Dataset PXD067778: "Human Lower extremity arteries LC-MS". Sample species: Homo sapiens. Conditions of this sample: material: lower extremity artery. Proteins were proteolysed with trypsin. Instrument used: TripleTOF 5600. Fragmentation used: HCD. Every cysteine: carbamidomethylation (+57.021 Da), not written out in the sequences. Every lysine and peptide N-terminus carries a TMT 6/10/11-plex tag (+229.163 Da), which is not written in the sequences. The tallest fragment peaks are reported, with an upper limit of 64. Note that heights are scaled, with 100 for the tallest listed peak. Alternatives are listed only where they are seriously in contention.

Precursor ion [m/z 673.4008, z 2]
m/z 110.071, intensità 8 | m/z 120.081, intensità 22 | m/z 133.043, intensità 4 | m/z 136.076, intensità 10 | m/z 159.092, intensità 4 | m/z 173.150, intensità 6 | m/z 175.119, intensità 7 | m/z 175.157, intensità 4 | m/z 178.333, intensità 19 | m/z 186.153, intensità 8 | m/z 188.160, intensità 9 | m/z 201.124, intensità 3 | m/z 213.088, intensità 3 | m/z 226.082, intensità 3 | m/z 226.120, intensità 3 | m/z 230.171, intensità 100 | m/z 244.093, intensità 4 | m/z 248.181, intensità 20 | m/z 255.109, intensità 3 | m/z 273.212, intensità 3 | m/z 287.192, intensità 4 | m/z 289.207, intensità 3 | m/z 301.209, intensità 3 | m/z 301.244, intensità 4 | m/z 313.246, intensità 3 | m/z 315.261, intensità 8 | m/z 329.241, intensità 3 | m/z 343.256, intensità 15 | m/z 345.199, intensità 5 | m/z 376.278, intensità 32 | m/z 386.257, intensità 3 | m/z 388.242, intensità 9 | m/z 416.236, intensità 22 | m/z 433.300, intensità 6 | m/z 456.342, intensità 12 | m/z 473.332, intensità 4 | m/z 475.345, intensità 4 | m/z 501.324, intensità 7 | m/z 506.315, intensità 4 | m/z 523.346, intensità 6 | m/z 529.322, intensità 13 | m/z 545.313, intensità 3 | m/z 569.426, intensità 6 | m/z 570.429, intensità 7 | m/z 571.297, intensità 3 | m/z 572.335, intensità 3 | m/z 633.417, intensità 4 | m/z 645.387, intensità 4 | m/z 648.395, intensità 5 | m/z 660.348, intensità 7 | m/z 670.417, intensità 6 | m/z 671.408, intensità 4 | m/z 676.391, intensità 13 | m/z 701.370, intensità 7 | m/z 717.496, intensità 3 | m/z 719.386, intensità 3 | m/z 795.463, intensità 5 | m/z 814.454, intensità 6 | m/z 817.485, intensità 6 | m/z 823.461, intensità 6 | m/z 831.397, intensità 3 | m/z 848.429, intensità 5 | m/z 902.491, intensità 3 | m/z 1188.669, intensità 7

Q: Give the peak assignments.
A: {"y(1)+ +K": 376.278, "y(2)+ +F": 523.346, "y(3)+ +F": 670.417, "y(4)+ +F": 817.485, "b(1)+ +G": 287.192, "b(2)+ +E": 416.236, "b(3)+ +I": 529.322, "b(4)+ +F": 676.391, "b(5)+ +F": 823.461, "y(2)-NH3+": 506.315, "a(2)+": 388.242, "a(3)+": 501.324, "a(4)+": 648.395, "a(5)+": 795.463, "immonium F": 120.081, "whole tag": 230.171}

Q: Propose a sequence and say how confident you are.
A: GEIFFFK
Estimated confidence: 0.95

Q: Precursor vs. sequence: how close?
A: The mass error is +1.7 ppm, as the calculated m/z is 673.3997.

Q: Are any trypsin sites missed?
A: Missed cleavages: none.

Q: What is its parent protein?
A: 72 kDa type IV collagenase (MMP2, P08253), residues 483 to 489 (not unique: other genes encoding it, 1).